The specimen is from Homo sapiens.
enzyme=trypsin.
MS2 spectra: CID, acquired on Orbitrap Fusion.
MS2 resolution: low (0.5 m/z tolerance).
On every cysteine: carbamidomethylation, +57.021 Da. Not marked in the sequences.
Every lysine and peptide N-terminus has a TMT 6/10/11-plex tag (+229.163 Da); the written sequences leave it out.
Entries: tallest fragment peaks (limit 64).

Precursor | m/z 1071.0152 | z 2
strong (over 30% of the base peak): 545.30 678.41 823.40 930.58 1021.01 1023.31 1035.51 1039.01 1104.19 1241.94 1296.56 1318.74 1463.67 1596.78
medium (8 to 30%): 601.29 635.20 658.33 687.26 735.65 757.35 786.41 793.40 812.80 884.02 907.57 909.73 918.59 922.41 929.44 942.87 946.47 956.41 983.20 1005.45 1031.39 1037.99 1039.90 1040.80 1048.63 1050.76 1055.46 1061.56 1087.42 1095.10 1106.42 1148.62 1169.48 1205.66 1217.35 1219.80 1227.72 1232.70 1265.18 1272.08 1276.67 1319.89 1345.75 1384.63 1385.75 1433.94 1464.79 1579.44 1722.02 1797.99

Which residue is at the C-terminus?
R, that is, arginine.

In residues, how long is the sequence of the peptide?
A total of 16 residues.

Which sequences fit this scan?
LSDYDLVLAEDEEMNR - 99%

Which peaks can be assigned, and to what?
b3 545.30, y5 678.41, y6 793.40, b5 823.40, b6-18 918.59, y7 922.41, b7 1035.51, y9 1106.42, b8 1148.62, y10 1205.66, b9 1219.80, y11 1318.74, y11 isotope 1319.89, b11 1463.67, b11 isotope 1464.79, y13 1596.78, b13 1722.02

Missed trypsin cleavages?
Zero.

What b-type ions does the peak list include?
b3, b5, b7, b8, b9, b11 and b13.

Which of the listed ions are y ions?
y5, y6, y7, y9, y10, y11 and y13.